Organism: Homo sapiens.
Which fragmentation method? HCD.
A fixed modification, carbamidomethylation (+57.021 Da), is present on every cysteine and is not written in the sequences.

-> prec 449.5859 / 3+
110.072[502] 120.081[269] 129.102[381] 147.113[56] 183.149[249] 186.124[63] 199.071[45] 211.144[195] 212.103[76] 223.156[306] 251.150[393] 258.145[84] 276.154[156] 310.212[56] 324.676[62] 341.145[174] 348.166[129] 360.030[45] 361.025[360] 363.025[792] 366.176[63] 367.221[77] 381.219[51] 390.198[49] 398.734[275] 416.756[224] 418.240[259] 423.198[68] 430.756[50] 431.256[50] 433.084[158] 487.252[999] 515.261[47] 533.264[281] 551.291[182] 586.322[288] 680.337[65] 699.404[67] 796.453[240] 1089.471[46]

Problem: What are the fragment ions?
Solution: {"y(1) +K": 147.11, "y(2) +E": 276.15, "y(3) +N": 390.20, "y(4) +P": 487.25, "y(5) +V": 586.32, "y(6) +L": 699.40, "y(7) +P": 796.45, "y(7) 2+": 398.73, "b(2) +HL": 251.15, "b(3) +D": 366.18, "b(4) +G": 423.20, "b(4) 2+": 212.10, "b(5) +K": 551.29, "b(6) 2+ +P": 324.68, "b(7) 2+ +L": 381.22, "b(8) 2+ +V": 430.76, "y(1)-H2O": 129.10, "y(2)-H2O": 258.15, "b(3)-H2O": 348.17, "a(2)": 223.16, "PL-CO internal": 183.15, "GK internal": 186.12, "PL internal": 211.14, "PLV internal": 310.21, "PNE internal": 341.15, "immonium H": 110.07, "b(8) 2+ isotope": 431.26}

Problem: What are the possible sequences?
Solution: {"HLDGKPLVPNEK": 0.99}

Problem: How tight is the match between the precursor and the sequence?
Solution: The m/z calculates to 449.5857, so the error is +0.3 ppm.

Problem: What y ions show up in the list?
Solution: y1, y2, y3, y4, y5, y6 and y7.

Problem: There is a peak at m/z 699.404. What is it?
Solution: m/z 699.404 is labelled y(6), which refers to the last 6 residues (LVPNEK), charge 1+.